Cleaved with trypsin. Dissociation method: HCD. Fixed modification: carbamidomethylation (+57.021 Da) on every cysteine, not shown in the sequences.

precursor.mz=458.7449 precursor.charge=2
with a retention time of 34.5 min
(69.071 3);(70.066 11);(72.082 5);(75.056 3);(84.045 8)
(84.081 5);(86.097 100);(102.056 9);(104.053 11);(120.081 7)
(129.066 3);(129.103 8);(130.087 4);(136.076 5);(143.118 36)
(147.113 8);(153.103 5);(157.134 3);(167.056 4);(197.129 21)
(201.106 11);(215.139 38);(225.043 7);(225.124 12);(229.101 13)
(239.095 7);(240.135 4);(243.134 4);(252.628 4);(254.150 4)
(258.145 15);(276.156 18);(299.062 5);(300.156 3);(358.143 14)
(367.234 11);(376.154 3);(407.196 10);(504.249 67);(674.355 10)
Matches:
1. ELGIPMEK, 99%
Modifications: none
Molecular formula: C40H69N9O13S
Theoretical neutral mass: 915.4736 Da
Mass error: +1.8 ppm
Intensity explained: 74%
Precursor neutral mass: 915.475 Da
Order not shown by the fragments: E1-L2
Fragment annotation: 70.066 immonium P; 84.045 immonium E-H2O; 84.081 immonium K-NH3; 86.097 immonium L/I; 102.056 a1; 104.053 immonium M; 129.103 y1-H2O; 130.087 y1-NH3; 147.113 y1; 201.106 int(PM-CO); 215.139 a2; 225.124 b2-H2O; 229.101 int(PM); 243.134 b2; 252.628 y4++; 258.145 y2-H2O; 276.156 y2; 300.156 b3; 358.143 int(PME); 407.196 y3; 504.249 y4; 674.355 y6